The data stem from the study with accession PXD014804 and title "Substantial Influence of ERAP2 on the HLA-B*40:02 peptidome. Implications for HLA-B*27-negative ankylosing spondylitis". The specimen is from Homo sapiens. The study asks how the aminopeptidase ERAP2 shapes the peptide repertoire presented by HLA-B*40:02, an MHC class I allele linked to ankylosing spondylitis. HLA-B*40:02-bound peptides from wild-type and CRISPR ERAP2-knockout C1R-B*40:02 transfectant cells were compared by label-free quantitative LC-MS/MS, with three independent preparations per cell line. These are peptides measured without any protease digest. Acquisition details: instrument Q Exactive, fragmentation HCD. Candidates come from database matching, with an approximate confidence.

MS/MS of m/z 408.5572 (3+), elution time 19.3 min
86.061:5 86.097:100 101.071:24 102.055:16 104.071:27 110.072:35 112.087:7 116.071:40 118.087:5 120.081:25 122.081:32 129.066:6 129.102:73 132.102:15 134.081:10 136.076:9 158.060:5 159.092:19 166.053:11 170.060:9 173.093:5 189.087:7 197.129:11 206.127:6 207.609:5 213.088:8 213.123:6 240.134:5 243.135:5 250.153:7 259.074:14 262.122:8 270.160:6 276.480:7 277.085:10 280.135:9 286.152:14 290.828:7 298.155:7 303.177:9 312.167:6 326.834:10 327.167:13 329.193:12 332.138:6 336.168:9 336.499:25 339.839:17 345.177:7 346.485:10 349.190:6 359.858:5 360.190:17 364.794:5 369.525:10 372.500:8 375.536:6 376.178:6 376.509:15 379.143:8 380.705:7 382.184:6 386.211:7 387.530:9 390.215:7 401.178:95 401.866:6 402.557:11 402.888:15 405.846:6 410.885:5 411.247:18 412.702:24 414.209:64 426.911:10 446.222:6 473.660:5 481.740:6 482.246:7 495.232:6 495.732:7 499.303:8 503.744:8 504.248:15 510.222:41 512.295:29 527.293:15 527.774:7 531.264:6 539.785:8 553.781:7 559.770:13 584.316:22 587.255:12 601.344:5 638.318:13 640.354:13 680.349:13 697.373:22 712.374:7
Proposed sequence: REQIGQTHRV
Conf.: secure
Modified residues: none
Calculated monoisotopic mass: 1222.6531 Da
Error: -2.7 ppm
Matched intensity: 32%
Measured neutral mass: 1222.650 Da
Stretches of unproven order: R1-E2, H8-R9
Interpreted peaks:
ion	m/z
imm L/I	86.097
b3	414.209
imm H	110.072
y4	512.295
imm Q	101.071
b5	584.316
y6	697.373
y3	411.247
imm E	102.055
b4	527.293
p-H2O+++ M+1	402.888
b2	286.152
y6-NH3	680.349
y5	640.354
p-H2O+++	402.557
a4	499.303
imm R-NH3	112.087
b6	712.374
y3++	206.127
y5-NH3++	312.167
y6++	349.190
y1	118.087
b3++	207.609